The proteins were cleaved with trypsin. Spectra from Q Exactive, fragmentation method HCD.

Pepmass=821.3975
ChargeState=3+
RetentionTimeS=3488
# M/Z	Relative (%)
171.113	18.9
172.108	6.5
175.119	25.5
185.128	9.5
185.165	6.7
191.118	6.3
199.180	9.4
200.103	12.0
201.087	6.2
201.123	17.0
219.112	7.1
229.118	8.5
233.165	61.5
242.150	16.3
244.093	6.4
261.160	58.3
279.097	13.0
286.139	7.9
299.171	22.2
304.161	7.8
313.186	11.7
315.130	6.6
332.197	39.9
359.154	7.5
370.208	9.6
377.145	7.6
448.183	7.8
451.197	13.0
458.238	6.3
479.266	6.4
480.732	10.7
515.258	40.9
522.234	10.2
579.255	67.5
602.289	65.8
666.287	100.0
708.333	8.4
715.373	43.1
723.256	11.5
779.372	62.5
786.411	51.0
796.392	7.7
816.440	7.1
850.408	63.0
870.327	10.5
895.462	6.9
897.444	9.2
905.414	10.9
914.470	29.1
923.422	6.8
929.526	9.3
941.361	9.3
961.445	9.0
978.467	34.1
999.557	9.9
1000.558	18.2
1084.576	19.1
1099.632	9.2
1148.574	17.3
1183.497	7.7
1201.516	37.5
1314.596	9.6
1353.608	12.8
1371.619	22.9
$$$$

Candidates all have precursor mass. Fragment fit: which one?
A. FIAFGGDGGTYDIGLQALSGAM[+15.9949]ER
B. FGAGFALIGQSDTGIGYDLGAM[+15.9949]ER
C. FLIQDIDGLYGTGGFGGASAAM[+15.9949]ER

Candidate A: FIAFGGDGGTYDIGLQALSGAM[+15.9949]ER. Compare the matched b and y ions: 18 for A, 5 for B and 6 for C.

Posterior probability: 0.99
What each peak is:
y6: 666.287
y5: 579.255
y6-CH4SO: 602.289
y8: 850.408
y7: 779.372
a2: 233.165
b2: 261.160
y8-CH4SO: 786.411
y7-CH4SO: 715.373
y5-CH4SO: 515.258
b3: 332.197
b12: 1201.516
y9: 978.467
y9-CH4SO: 914.470
y1: 175.119
b14: 1371.619
internal-GLQ: 299.171
y11-CH4SO: 1084.576
internal-IG: 171.113
y11: 1148.574
internal-LS: 201.123
internal-LQ: 242.150
y3: 451.197
internal-YD: 279.097
b14-H2O: 1353.608
internal-QA: 200.103
internal-LQA: 313.186
b10-H2O: 905.414
y9-H2O++: 480.732
y4: 522.234
internal-GLQA: 370.208
b13: 1314.596
internal-IA: 185.128
y9-NH3: 961.445
internal-DI: 229.118
b7: 708.333
internal-DIG: 286.139
y2: 304.161
b12-H2O: 1183.497
internal-FGGD: 377.145
internal-AF: 219.112
b10: 923.422
internal-QA-CO: 172.108
b4: 479.266
internal-AF-CO: 191.118
y4-CH4SO: 458.238